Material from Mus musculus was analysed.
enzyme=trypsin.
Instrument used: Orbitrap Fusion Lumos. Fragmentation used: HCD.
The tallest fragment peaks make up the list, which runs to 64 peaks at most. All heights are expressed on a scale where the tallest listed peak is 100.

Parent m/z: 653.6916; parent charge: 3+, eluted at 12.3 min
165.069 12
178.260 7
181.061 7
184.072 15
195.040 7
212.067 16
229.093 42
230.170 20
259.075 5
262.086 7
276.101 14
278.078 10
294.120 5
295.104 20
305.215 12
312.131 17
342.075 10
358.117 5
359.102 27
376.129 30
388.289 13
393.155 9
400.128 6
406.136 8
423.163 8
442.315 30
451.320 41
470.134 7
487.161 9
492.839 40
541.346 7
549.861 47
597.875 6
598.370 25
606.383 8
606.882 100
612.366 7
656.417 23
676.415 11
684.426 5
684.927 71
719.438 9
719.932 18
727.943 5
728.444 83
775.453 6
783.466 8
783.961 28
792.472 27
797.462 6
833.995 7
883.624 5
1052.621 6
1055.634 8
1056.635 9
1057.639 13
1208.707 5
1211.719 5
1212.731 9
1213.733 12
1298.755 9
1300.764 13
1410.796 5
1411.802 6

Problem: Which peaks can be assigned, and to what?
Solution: 606.882: y(5)++; 728.444: y(8)++; 684.927: y(7)++; 549.861: y(4)++; 229.093: b(2); 451.320: y(1); 492.839: y(3)++; 376.129: b(3); 442.315: y(2)++; 783.961: y(9)-NH3++; 792.472: y(9)++; 359.102: b(3)-NH3; 598.370: y(5)-NH3++; 656.417: y(6)++; 719.932: y(8)-NH3++; 312.131: b(3)-CH4SO; 212.067: b(2)-NH3; 276.101: internal-M[Oxidation]Q; 305.215: cleaved tag; 676.415: y(7)-NH3++; 719.438: y(8)-H2O++; 487.161: b(4)-NH3; 783.466: y(9)-H2O++; 262.086: internal-NM[Oxidation]; 541.346: y(4)-NH3++; 597.875: y(5)-H2O++; 883.624: y(2); 358.117: b(3)-H2O

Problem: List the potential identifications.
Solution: NNM[Oxidation]QSGVNNTK[TMTpro]K[TMTpro], near certain

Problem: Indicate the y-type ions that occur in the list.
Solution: y1, y2, y3, y4, y5, y6, y7, y8 and y9.

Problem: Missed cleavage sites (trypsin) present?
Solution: 1, namely after K11.

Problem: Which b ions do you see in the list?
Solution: b2 and b3.